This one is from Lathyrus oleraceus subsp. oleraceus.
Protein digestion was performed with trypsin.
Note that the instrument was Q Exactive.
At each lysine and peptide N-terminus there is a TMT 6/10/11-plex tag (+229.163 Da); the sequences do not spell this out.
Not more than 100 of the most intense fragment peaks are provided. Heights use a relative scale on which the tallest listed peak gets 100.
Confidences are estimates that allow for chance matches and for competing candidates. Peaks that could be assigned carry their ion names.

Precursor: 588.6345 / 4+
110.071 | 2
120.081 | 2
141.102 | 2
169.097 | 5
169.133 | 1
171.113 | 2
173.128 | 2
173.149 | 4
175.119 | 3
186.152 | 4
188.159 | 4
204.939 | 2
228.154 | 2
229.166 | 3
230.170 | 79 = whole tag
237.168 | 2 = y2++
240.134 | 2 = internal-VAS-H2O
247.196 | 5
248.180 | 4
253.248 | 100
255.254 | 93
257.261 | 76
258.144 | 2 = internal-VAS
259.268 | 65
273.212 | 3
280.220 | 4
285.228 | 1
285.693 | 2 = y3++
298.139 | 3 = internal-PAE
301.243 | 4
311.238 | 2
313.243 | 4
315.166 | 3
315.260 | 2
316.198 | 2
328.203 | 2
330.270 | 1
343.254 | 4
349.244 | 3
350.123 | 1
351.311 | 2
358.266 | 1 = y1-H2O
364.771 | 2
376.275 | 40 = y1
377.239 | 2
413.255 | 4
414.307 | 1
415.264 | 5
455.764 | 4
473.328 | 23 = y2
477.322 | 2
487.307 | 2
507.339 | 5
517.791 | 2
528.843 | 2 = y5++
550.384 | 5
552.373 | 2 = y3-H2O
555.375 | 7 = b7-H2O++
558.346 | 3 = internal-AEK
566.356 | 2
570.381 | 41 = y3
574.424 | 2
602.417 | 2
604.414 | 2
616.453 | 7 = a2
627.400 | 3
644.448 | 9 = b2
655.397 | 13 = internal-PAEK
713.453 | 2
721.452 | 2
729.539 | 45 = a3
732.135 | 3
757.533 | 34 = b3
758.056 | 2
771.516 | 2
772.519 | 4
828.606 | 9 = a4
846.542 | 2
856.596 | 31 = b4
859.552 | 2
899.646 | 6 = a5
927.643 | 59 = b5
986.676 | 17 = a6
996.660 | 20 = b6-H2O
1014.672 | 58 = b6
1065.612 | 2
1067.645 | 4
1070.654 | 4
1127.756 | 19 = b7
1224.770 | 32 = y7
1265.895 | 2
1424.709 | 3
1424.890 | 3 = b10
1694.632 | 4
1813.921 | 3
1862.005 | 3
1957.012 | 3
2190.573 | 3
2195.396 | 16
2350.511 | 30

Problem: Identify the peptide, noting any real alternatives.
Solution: KGIVASLPAEKPPK
Match confidence: 99%

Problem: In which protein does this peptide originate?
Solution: adenylate kinase (KIW84_042018, A0A9D5AS10, Pisum sativum), residues 218 to 231.

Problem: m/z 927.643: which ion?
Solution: That's b5 at m/z 927.643, in other words the first 5 residues (KGIVA), charge 1+.